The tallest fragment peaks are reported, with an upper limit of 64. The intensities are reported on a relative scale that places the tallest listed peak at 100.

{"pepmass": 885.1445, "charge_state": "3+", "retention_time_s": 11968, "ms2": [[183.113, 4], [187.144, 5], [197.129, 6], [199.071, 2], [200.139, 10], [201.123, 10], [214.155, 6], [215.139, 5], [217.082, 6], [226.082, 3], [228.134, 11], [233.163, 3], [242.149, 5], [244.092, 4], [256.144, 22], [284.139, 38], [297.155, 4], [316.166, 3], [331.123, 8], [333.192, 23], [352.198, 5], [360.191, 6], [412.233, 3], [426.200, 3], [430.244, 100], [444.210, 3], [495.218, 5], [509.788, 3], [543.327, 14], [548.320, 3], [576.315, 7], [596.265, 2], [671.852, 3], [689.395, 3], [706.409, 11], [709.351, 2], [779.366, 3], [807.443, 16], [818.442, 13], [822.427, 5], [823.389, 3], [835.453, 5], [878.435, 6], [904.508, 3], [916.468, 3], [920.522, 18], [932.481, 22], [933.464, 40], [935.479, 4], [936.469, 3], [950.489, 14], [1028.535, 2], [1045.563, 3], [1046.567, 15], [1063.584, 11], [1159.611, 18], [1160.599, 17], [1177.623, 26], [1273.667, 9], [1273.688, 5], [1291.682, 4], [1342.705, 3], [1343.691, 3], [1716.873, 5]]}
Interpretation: QLLTHLEDINLSENLLTYIPWK [90%]
Molecular formula: C123H193N29O36
Precursor error: -1.7 ppm
Explained intensity: 83%
Cleavages seen: 10 of 21
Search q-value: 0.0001
Order not fixed by the main ion series: Q1-L2, L3-E7, L11-L15, T17-Y18, W21-K22
Marked peaks:
y3 430.24
b8-NH3 933.46
int PW 284.14
b10 1177.62
y2 333.19
int PW-CO 256.14
b8-H2O 932.48
y7 920.52
b10-H2O 1159.61
b10-NH3 1160.60
y6 807.44
b8 950.49
y4 543.33
b7-NH3 818.44
b9 1063.58
int IN 228.13
int IN-CO 200.14
int LS 201.12
int SEN 331.12
b5-NH3 576.32
a2 214.16
int LT-H2O 197.13
int SE 217.08
int LTH 352.20
b15-NH3 1716.87
b11-NH3 1273.69
b2 242.15
int LT-CO 187.14
int LT 215.14
int HLED 495.22
b7 835.45
int EN 244.09
int LS-H2O 183.11
int EN-H2O 226.08
b9-H2O 1045.56
b6-NH3 689.40
int NLSE 444.21
y2-NH3 316.17
y3-H2O 412.23
int SE-H2O 199.07

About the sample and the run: The biological material was derived from Schistosoma mansoni. The sample: material: male head; time: adult, 45 days after mouse infection; sex: male. The peptides result from digestion with trypsin.